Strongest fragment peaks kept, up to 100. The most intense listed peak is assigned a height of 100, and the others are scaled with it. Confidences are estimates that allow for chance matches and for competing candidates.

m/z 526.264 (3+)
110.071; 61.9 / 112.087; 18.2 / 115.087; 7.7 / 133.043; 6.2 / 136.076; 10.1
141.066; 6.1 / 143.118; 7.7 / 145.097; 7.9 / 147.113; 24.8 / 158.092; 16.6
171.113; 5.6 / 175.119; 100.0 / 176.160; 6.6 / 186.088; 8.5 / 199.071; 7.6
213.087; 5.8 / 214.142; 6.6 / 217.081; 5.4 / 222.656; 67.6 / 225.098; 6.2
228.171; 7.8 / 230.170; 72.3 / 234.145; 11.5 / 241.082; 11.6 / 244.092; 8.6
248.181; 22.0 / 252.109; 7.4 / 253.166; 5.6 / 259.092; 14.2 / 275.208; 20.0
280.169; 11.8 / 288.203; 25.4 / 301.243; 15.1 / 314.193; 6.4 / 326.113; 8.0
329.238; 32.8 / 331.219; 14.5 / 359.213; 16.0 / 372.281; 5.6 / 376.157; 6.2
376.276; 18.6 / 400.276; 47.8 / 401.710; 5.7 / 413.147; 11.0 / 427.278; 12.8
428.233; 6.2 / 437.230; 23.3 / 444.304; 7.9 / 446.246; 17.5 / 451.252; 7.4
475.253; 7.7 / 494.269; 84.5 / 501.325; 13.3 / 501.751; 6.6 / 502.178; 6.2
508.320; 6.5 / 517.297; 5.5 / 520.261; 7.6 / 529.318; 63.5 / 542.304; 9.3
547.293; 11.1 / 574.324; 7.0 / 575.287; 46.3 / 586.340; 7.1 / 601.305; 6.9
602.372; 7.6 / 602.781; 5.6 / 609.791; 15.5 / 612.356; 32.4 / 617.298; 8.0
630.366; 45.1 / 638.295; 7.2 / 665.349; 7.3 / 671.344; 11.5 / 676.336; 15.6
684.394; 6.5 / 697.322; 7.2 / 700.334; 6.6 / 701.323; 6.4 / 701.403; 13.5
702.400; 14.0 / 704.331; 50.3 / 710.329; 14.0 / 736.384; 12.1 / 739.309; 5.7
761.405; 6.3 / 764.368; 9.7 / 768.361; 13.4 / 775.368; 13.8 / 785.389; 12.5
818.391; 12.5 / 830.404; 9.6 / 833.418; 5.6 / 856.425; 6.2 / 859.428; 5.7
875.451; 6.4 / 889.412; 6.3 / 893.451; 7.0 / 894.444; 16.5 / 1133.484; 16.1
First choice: [+229.1629]-ESEEANEDLRR
Confidence in the match: firm
Lower-ranked matches: none
Calculated mass: 1575.7692 Da; Share of listed intensity explained: 40%; Protein match: Golgin subfamily B member 1 (GOLGB1, Q14789); Protein positions: 2578-2588; Measured neutral mass: 1575.770 Da
Interpreted peaks:
ion	m/z
immonium R-NH3	112.087
y1-NH3+	158.092
y1+	175.119
y3-NH3++	214.142
y3++	222.656
intact tag	230.170
y4++	280.169
y2-NH3+	314.193
y2+	331.219
b1+	359.213
y6++	401.710
y3-NH3+	427.278
b2-H2O+	428.233
y7++	437.230
y3+	444.304
b2+	446.246
y8++	501.751
precursor-H2O+++	520.261
y4-NH3+	542.304
a3+	547.293
b3+	575.287
y10++	609.791
y5-NH3+	671.344
a4+	676.336
b4+	704.331
b5+	775.368
y6-NH3+	785.389
y7-NH3+	856.425
b6+	889.412
b8+	1133.484

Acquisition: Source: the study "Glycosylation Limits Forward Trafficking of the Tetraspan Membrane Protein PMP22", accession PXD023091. The sample under study is from Homo sapiens. The digest was prepared with trypsin. The data were collected using HCD fragmentation.